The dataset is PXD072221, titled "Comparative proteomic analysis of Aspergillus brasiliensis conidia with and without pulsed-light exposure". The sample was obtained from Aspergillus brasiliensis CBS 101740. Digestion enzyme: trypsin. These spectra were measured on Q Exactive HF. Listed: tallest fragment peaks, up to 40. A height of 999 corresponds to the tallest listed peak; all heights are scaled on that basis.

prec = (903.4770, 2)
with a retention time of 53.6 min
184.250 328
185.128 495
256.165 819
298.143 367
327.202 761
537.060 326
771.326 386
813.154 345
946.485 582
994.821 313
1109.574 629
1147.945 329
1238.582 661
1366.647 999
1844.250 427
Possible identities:
1. AIAALQEYSANEATVVR [90%]
Mods: none; Calculated monoisotopic mass: 1804.9319 Da; Error: +4.2 ppm; Explained intensity: 64%; Bonds covered: 7 of 16; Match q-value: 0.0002; Protein's organism: Aspergillus brasiliensis; Observed mass: 1804.939 Da; Order not fixed by the main ion series: A1-I2, S9-R17
Fragment ions: b2 (185.128); b3 (256.165); b4 (327.202); y9 (946.485); y10 (1109.574); y11 (1238.582); y12 (1366.647)